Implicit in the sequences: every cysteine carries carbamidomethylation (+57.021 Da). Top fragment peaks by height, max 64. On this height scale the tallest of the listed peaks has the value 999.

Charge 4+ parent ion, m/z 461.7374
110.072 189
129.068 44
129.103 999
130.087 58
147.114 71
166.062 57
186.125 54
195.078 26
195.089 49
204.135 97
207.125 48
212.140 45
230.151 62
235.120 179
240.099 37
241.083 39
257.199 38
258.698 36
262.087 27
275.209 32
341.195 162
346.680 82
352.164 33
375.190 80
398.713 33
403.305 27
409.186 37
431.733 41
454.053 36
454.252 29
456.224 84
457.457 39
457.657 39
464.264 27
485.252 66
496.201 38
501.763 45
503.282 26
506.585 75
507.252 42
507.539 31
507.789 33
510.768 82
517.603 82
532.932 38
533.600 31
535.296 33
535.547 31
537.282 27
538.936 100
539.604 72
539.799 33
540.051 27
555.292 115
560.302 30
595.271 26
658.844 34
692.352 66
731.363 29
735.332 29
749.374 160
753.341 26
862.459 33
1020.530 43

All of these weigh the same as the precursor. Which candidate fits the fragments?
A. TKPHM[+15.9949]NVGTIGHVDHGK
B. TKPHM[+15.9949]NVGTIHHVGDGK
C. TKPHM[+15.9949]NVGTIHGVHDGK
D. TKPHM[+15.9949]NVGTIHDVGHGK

The answer is A. Counting the matched b and y ions gives 18 for A, 13 for B, 15 for C and 14 for D.

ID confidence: near certain, 99%
Fragment annotation: 110.072: imm H, 129.103: y1-H2O+, 130.087: y1-NH3+, 147.114: y1+, 186.125: y2-H2O+, 195.089: int. GH, 204.135: y2+, 207.125: int. PH-CO, 212.140: b2-H2O+, 230.151: b2+, 235.120: int. PH, 262.087: int. M[+15.9949]N, 341.195: y3+, 346.680: y6++, 352.164: int. HVD, 375.190: y7++, 409.186: int. GHVD, 431.733: y8++, 456.224: y4+, 464.264: b4+, 496.201: int. PHM[+15.9949]N, 501.763: y10-H2O++, 506.585: y14+++, 510.768: y10++, 537.282: y5-H2O+, 538.936: y15+++, 555.292: y5+, 560.302: y11++, 595.271: int. PHM[+15.9949]NV, 692.352: y6+, 731.363: y7-H2O+, 749.374: y7+, 862.459: y8+, 1020.530: y10+